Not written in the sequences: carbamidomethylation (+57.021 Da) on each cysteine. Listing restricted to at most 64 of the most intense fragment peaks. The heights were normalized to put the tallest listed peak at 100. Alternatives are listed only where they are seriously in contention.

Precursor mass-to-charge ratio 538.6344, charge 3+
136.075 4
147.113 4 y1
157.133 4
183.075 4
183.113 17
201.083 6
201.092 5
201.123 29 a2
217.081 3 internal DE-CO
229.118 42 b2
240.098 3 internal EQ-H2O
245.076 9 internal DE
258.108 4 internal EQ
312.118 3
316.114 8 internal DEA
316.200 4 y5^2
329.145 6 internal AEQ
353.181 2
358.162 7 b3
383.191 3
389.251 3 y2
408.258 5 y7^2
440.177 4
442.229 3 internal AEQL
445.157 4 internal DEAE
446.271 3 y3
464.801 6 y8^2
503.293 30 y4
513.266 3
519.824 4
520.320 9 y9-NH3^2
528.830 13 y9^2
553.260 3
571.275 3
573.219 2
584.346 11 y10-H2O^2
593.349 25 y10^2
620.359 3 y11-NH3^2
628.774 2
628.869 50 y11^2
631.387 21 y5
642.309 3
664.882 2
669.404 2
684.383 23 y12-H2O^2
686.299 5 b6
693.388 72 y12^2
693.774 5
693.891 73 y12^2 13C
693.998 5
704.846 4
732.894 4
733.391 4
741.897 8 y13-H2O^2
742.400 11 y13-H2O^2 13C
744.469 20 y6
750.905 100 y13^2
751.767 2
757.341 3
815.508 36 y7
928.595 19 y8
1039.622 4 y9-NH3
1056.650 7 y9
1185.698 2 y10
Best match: LDEAEQLALKGGK[GG]K
Confidence: 50%
Could also be: LDEAEQIALKGGK[GG]K [50%]
Mass alone cannot separate the I and L versions.
Observed mass: 1612.881 Da

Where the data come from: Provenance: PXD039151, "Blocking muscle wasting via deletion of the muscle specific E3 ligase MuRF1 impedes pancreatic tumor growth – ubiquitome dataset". The sample originates from Mus musculus. Recorded for this sample: material: tibialis anterior muscle (pooled); extract: diGly (K-ε-GG) ubiquitin remnant peptide enrichment. Digestion of the proteins employed trypsin. Setup: Orbitrap Fusion Lumos, HCD.